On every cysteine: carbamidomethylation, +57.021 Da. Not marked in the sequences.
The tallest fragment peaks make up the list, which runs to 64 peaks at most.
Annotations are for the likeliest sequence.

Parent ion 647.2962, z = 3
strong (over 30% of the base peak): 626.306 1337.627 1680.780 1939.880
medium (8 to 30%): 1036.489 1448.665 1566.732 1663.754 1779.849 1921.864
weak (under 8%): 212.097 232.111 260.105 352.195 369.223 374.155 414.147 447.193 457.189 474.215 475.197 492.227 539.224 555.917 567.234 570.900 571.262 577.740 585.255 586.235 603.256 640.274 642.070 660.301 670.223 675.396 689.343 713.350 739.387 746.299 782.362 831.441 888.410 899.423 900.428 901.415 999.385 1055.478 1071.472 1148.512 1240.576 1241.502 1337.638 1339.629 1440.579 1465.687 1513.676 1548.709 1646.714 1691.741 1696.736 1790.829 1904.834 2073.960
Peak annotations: [(369.223, "y_3 +PPR"), (626.306, "y_5 +PC"), (739.387, "y_6 +L"), (899.423, "y_7 +C"), (1036.489, "y_8 +H"), (1240.576, "y_10 +GF"), (1337.627, "y_11 +P"), (1465.687, "y_12 +Q"), (1566.732, "y_13 +T"), (1680.780, "y_14 +N"), (1779.849, "y_15 +V"), (260.105, "b_2 +CV"), (374.155, "b_3 +N"), (475.197, "b_4 +T"), (603.256, "b_5 +Q"), (352.195, "y_3-NH3"), (1448.665, "y_12-NH3"), (1548.709, "y_13-H2O"), (1663.754, "y_14-NH3"), (457.189, "b_4-H2O"), (585.255, "b_5-H2O"), (586.235, "b_5-NH3"), (232.111, "a_2"), (1939.880, "precursor")]
Proposed sequence: CVNTQPGFHCLPCPPR, probability 0.99
Formula: C82H126N26O23S3
Calculated monoisotopic mass: 1938.8651 Da
Mass error: +0.8 ppm
Share of listed intensity explained: 73%
Backbone bonds with an ion: 11 of 15
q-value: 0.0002
From protein: Thrombospondin-2 (THBS2, P35442)
Residues: 610-625
Species: Homo sapiens
Measured neutral mass: 1938.867 Da
Residues the ladder does not order: G7-F8, P12-C13, P14-R16

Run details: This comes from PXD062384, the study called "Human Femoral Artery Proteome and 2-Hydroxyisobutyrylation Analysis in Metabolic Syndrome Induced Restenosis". Taxonomy: Homo sapiens. Tissue ground in liquid nitrogen, lysed in Triton X-100 buffer with protease inhibitors, acetone precipitated, trypsin digested, reduced and alkylated, desalted on Strata X SPE; Khib peptide enrichment for the modification analysis; timsTOF Pro LC-MS/MS. Proteolysis was carried out with trypsin. Acquisition was done on timsTOF Pro. Peaks come from MaxQuant's processed lists, in which most multiply charged fragments are given as 1+.